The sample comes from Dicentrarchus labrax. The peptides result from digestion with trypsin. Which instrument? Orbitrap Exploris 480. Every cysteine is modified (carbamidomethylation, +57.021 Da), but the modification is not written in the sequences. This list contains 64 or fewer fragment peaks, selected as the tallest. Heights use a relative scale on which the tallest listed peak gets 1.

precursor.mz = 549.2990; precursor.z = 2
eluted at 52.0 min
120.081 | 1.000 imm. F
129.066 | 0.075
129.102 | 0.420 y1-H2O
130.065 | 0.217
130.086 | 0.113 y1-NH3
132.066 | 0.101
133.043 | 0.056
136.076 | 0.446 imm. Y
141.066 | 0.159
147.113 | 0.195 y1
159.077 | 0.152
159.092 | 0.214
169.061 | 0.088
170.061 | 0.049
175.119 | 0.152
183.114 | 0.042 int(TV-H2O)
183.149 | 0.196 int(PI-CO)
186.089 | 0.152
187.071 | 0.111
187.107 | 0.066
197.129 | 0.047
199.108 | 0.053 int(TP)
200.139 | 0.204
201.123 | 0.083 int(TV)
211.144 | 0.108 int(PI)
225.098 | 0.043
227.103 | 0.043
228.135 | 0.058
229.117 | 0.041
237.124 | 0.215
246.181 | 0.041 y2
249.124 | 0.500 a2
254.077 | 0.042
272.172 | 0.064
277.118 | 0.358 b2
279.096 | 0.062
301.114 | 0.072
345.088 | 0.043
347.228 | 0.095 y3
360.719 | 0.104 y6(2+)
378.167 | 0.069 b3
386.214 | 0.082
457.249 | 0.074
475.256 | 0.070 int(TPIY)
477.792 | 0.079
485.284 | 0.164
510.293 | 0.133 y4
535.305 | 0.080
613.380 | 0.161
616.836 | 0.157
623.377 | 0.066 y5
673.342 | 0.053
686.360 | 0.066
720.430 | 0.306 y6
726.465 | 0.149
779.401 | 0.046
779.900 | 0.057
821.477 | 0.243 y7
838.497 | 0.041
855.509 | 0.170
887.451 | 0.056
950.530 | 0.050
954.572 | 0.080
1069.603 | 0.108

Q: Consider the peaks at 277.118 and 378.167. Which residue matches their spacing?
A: A gap of 101.049 fits threonine (T), residue mass 101.048.

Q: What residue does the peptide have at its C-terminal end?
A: Residue: lysine (K).

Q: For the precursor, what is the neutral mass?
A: Take the m/z, subtract 1.00728, multiply what remains by 2, and you get 1096.583 Da.

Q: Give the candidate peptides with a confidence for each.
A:
#1 FQ(deam)TPIYTVK | 99%

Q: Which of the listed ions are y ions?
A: y1, y2, y3, y4, y5, y6 and y7.

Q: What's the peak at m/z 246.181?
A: That's y2 at m/z 246.181, in other words the last 2 residues (VK), charge 1+.

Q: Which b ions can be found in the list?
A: b2 and b3.